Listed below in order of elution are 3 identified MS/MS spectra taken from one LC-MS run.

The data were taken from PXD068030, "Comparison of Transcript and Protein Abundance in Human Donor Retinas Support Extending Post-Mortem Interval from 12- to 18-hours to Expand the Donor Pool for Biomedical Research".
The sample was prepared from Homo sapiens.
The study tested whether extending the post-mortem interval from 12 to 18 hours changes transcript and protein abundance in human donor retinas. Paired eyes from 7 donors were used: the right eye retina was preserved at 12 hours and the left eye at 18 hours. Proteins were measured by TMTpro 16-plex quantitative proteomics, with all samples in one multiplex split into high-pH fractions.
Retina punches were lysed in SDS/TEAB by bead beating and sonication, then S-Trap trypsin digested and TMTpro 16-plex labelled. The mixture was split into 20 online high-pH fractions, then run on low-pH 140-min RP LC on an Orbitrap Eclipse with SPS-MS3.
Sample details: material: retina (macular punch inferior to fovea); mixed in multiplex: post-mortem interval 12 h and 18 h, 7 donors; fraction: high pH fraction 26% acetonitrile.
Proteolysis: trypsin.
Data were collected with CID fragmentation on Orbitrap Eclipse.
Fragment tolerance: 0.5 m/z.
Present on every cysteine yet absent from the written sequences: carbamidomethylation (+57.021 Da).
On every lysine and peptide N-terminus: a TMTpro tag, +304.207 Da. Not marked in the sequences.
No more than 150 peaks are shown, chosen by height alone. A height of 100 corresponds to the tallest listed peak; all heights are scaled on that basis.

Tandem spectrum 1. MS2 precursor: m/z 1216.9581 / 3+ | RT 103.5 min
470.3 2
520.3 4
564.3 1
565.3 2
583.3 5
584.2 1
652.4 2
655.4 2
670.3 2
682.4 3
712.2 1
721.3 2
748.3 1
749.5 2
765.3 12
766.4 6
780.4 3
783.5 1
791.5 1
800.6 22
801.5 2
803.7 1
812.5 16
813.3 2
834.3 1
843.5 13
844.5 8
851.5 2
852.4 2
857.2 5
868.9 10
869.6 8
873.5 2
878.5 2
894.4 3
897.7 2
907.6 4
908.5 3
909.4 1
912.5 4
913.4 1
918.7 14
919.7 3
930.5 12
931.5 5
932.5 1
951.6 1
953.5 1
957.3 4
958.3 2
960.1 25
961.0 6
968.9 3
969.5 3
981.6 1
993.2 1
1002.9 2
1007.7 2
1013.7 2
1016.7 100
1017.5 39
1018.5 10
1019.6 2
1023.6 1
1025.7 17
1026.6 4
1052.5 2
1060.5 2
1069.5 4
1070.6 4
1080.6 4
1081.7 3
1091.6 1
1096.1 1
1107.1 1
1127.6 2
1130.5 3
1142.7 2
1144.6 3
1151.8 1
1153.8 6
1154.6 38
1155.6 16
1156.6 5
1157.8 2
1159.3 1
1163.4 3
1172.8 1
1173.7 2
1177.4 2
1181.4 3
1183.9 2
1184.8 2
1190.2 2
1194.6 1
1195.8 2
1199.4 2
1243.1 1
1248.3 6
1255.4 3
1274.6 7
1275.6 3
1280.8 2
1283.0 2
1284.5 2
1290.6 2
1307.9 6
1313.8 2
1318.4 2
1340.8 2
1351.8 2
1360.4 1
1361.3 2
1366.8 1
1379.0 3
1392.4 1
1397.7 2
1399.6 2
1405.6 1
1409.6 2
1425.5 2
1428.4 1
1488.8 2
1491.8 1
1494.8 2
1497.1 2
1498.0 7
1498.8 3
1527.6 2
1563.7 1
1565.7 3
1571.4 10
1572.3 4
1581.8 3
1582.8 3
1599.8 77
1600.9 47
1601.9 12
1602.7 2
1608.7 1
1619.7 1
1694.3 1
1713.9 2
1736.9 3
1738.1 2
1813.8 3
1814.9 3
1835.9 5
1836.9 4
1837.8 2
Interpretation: CVGQYLEPDQEIVTIPDLGSLSSPLIDTER
How sure: very strong, 99%
Other contenders: none
Precursor error: -1.1 ppm | Protein: E3 ubiquitin-protein ligase HERC2 (HERC2, O95714) | Neutral mass: 3647.852 Da
Peak labels:
  520.3 y4
  749.5 b4
  800.6 y15(2+)
  812.5 b11(2+)
  843.5 y7
  844.5 y7 isotope
  857.2 y16(2+)
  868.9 b12(2+)
  907.6 y17(2+)
  918.7 b13(2+)
  930.5 y8
  931.5 y8 isotope
  1016.7 b15-H2O(2+)
  1017.5 y9
  1018.5 y9 isotope
  1025.7 b15(2+) or b6
  1154.6 b7
  1155.6 b7 isotope
  1248.3 y23(2+)
  1274.6 y12
  1275.6 y12 isotope
  1494.8 b10
  1581.8 y15-H2O
  1599.8 y15
  1600.9 y15 isotope
  1736.9 b12
  1738.1 b12 isotope
  1835.9 b13
  1836.9 b13 isotope

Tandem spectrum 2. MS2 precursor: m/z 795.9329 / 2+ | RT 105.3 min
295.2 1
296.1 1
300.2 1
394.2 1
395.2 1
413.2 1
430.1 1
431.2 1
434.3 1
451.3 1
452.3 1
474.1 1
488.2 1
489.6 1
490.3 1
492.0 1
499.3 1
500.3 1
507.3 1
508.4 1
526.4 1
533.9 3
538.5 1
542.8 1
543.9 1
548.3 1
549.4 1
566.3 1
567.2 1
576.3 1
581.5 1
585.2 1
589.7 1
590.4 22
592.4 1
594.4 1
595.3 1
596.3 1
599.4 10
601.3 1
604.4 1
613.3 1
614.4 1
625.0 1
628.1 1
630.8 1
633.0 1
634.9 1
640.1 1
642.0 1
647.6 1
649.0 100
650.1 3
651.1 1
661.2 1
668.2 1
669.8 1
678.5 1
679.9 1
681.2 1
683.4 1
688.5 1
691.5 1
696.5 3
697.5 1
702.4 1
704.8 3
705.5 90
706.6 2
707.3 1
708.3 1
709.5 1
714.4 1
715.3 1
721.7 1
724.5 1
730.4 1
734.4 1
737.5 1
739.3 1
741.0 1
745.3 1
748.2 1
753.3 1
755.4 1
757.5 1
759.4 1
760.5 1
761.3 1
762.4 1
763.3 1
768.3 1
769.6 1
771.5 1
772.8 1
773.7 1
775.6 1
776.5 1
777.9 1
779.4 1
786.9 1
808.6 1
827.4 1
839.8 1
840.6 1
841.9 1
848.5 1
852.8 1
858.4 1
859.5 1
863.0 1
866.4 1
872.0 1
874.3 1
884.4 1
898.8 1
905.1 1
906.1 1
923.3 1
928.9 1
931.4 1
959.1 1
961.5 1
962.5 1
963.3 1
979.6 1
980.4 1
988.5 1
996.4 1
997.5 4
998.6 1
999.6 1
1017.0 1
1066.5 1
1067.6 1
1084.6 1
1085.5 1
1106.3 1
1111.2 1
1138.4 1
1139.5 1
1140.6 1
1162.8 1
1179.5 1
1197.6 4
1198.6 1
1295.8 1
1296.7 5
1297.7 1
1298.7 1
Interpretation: EDFTSLSLVLY
How sure: strong, 90%
Other contenders: none
Precursor error: -0.1 ppm | Protein: Vitamin D-binding protein (GC, P02774) | Neutral mass: 1589.851 Da
Peak labels:
  599.4 b8(2+)
  696.5 b3
  697.5 b3 isotope
  997.5 b6
  998.6 b6 isotope
  1197.6 b8
  1198.6 b8 isotope
  1296.7 b9
  1297.7 b9 isotope

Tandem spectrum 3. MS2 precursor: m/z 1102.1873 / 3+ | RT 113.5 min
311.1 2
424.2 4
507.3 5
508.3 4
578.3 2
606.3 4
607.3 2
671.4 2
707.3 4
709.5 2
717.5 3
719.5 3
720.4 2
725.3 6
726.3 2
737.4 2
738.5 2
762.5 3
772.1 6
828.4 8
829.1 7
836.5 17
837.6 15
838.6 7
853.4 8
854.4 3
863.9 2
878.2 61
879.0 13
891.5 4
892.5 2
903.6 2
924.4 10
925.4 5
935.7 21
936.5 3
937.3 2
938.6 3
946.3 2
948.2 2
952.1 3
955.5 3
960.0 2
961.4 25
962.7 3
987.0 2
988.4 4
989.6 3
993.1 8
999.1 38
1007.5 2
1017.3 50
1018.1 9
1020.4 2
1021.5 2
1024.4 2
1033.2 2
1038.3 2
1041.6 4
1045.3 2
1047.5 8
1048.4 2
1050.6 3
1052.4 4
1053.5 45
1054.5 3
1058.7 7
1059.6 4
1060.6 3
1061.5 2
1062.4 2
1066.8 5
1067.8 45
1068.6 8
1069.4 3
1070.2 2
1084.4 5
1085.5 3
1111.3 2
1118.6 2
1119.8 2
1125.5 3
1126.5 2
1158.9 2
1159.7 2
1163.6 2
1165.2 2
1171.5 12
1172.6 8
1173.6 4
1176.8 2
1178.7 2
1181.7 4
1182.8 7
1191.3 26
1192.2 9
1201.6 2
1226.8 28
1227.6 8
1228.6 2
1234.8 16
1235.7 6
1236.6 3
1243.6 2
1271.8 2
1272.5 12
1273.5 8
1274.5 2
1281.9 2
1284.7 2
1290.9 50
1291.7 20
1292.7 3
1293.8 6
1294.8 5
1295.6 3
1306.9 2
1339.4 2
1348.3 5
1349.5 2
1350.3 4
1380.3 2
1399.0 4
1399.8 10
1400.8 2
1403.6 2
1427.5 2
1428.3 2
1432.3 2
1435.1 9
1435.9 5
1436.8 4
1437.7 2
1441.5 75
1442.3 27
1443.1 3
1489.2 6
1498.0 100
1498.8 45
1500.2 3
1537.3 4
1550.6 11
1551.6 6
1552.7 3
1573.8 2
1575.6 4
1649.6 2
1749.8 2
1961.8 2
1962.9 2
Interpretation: EIGLWFHPEELVDYTSCAQN[+0.9840]WIYE
How sure: strong, 95%
Other contenders: none
Precursor error: +0.2 ppm | Protein: Nucleoside diphosphate kinase A (NME1, P15531) | Neutral mass: 3303.540 Da
Peak labels:
  424.2 y3
  717.5 b4
  725.3 y5
  726.3 y5 isotope
  828.4 b11(2+)
  836.5 y6-NH3
  853.4 y6
  854.4 y6 isotope
  878.2 b12(2+)
  924.4 y7
  925.4 y7 isotope
  935.7 b13(2+)
  1017.3 b14(2+)
  1050.6 b6
  1067.8 b15(2+)
  1084.4 y8
  1085.5 y8 isotope
  1171.5 y9
  1172.6 y9 isotope
  1191.3 b17(2+)
  1201.6 y19(2+)
  1226.8 b18(2+)
  1272.5 y10
  1273.5 y10 isotope
  1284.7 b8
  1290.9 b19(2+)
  1348.3 b20(2+)
  1441.5 b21(2+)
  1498.0 b22(2+)
  1550.6 y12
  1551.6 y12 isotope
  1649.6 y13